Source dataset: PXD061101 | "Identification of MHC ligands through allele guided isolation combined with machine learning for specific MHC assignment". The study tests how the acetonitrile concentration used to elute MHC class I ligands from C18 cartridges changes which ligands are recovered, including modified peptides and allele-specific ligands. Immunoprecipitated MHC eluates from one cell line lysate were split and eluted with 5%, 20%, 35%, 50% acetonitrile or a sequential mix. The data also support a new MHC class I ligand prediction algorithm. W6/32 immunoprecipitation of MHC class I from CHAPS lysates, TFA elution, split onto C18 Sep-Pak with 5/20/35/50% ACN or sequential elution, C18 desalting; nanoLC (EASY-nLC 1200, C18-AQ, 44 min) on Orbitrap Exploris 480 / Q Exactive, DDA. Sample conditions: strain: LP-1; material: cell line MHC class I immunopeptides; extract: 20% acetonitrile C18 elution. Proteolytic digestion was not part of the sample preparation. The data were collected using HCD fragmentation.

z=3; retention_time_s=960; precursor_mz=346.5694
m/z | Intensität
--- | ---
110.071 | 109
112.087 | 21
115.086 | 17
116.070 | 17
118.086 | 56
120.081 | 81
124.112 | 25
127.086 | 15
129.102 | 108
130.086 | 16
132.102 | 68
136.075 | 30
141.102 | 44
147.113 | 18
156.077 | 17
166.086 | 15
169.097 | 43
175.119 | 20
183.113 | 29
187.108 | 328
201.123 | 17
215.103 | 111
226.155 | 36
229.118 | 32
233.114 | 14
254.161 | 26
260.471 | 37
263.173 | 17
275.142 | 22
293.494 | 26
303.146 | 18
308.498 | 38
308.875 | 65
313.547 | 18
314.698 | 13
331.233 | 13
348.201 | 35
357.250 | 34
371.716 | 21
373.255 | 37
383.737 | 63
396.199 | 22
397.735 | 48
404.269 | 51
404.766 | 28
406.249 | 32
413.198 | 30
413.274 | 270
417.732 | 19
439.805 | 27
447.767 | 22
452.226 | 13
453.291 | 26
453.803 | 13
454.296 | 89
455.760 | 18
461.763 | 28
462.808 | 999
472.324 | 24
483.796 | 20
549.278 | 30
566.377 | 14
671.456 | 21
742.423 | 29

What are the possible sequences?
IPRAKVVRV
Conf.: 99%
Other candidates: nothing close

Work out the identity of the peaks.
112.087 R-NH3 immonium, 118.086 y1, 175.119 b3-H2O^2, 308.875 y8^3, 373.255 y3, 453.291 int PRAK, 454.296 y8-NH3^2, 462.808 y8^2, 472.324 y4, 566.377 b5, 671.456 y6